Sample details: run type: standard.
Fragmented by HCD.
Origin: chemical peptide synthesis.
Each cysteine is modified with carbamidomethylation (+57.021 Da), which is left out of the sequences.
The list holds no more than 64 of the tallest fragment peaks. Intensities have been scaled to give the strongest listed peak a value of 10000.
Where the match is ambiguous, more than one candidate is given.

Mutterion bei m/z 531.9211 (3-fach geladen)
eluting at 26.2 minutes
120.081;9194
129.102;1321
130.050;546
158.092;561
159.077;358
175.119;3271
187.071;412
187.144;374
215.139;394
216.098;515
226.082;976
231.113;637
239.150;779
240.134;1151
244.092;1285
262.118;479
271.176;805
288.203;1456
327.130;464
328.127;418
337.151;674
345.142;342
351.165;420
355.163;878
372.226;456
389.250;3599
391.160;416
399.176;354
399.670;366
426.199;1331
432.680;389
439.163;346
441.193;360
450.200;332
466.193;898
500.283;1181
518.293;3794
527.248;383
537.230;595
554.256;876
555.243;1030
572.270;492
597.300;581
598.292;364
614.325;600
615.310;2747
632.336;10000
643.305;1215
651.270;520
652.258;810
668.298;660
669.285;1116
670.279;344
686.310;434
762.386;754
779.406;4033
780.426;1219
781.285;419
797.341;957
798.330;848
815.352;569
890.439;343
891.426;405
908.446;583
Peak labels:
y(1)	175.119
y(2)	288.203
y(3)	389.250
y(4)	518.293
y(5)	632.336
y(6)	779.406
y(7)	908.446
b(5)	572.270
b(6)	686.310
b(7)	815.352
y(1)-NH3	158.092
y(2)-NH3	271.176
y(3)-NH3	372.226
y(4)-H2O	500.283
y(5)-H2O	614.325
y(5)-NH3	615.310
y(7)-H2O	890.439
y(7)-NH3	891.426
b(2)-H2O	239.150
b(2)-NH3	240.134
b(2)-H2O^2	120.081
b(3)-NH3	355.163
b(4)-NH3	426.199
b(5)-H2O	554.256
b(5)-NH3	555.243
b(6)-H2O	668.298
b(6)-NH3	669.285
b(7)-H2O	797.341
b(7)-NH3	798.330
b(7)-H2O^2	399.176
b(7)-NH3^2	399.670
int(DA-CO)	159.077
int(DA)	187.071
int(TL-CO)	187.144
int(TL)	215.139
int(EN-CO)	216.098
int(EN-H2O)	226.082
int(EN)	244.092
int(FN)	262.118
int(NET-H2O)	327.130
int(NET)	345.142
int(NEF)	391.160
Ranking:
1. QKDAENEFNETLR, 99%
PTMs: none
Chemical formula: C66H104N20O26
Theoretical neutral mass: 1592.7431 Da
Mass error: -1.0 ppm
Explained intensity: 82%